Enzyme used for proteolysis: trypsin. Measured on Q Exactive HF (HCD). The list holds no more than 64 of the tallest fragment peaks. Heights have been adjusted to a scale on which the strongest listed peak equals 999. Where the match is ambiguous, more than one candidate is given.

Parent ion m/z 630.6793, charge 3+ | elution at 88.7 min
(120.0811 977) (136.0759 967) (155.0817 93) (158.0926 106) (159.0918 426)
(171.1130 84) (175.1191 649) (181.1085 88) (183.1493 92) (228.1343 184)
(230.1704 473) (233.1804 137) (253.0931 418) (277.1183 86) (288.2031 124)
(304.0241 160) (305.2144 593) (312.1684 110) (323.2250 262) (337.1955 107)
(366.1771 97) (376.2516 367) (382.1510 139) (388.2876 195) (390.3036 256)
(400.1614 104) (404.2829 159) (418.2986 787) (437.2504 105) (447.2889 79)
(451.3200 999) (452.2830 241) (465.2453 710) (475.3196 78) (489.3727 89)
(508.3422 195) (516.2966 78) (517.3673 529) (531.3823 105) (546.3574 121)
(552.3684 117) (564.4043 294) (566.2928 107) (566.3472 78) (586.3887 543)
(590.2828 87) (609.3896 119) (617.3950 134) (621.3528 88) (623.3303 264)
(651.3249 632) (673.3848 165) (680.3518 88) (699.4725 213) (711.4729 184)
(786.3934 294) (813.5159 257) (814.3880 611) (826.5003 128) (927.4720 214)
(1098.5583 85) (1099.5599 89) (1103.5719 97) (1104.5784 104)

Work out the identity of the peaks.
m/z 451.3200: y1
m/z 564.4043: y2
m/z 711.4729: y3
m/z 826.5003: y4
m/z 465.2453: b1
m/z 651.3249: b2
m/z 814.3880: b3
m/z 927.4720: b4
m/z 590.2828: b6++
m/z 437.2504: a1
m/z 623.3303: a2
m/z 786.3934: a3
m/z 253.0931: internal HD
m/z 366.1771: internal IHD
m/z 400.1614: internal HDF
m/z 120.0811: imm F
m/z 136.0759: imm Y
m/z 159.0918: imm W
m/z 305.2144: whole tag

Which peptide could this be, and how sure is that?
[+304.2071]-C[+57.0215]WYIHDFLK[+304.2071] (99%)
Likely also present: [+304.2071]-APIINIGIADTGK[+304.2071], 3+, precursor 631.05. Ions: y2 508.3422, b3 586.3887, y3 609.3896, b4 699.4725, b5 813.5159